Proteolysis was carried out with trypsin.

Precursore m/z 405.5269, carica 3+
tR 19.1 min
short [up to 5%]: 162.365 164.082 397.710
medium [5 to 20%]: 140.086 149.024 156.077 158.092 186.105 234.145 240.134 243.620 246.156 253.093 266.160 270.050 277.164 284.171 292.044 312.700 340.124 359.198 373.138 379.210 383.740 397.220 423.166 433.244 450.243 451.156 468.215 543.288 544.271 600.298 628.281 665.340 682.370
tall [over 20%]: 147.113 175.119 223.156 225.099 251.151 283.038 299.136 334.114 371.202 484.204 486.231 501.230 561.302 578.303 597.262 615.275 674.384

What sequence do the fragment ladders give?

The neutral mass of the precursor (m/z 405.5269, 3+) is 1213.559 Da.

The y series is read from the C-terminus and starts from water plus a proton (19.018):
y1 147.113: +128.095 = K
y2 284.171: +137.058 = H
y3 371.202: +87.031 = S
y4 486.231: +115.029 = D
y5 615.275: +129.044 = E
Mass difference, last y ion to MH+: 599.29 = a gap that this step does not resolve

Series: b; read from: N-terminus; start: a proton (1.007):
b ion 501.230: +500.223 = a gap that this step does not resolve
b ion 600.298: +99.068 = V

Together the steps give <gap 500.223>VEDSHK, with each open stretch written as its mass.

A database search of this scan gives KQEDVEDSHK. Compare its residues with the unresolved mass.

Gap 500.223 -> KQED (500.223)
The peptide's calculated mass is 1213.557 Da.

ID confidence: 99%
Annotation: 147.11 (y1), 186.11 (y3++), 225.10 (int. SH), 240.13 (b2-NH3), 243.62 (y4++), 266.16 (y2-H2O), 284.17 (y2), 299.14 (y5-H2O++), 340.12 (int. DSH), 371.20 (y3), 373.14 (int. QED), 468.22 (y4-H2O), 484.20 (b4-NH3), 486.23 (y4), 501.23 (b4), 597.26 (y5-H2O), 600.30 (b5), 615.28 (y5)